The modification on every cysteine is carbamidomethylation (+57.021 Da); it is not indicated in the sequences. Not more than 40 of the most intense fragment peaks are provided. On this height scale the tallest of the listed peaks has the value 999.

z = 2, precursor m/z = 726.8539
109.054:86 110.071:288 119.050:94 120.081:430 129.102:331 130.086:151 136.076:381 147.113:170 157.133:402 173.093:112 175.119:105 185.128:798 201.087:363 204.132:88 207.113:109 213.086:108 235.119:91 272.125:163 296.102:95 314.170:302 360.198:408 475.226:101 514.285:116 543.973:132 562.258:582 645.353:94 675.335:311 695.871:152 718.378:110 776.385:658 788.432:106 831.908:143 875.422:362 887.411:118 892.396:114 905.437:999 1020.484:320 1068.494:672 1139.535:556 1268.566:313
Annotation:
* 175.119 = y(1)+
* 360.198 = y(3)+
* 475.226 = y(4)+
* 562.258 = y(5)+
* 675.335 = y(6)+
* 776.385 = y(7)+
* 905.437 = y(8)+
* 1068.494 = y(9)+
* 1139.535 = y(10)+
* 1268.566 = y(11)+
* 185.128 = b(2)+
* 314.170 = b(3)+
* 887.411 = y(8)-H2O+
* 157.133 = a(2)+
* 173.093 = int. AE-CO
* 201.087 = int. AE
* 272.125 = int. AEA
* 136.076 = imm(Y)
Best hit: IAEAYETLSDANR, probability 99%
Calculated mass: 1451.6892 Da
Precursor mass error: +2.8 ppm
Cleavages seen: 10 of 12
Taxon: Homo sapiens
Order not fixed by the main ion series: I1-A2, A11-N12

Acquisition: Organism of origin: Homo sapiens. Conditions of this sample: method: Q Exactive, LC-MS/MS. Peptides were fragmented with HCD.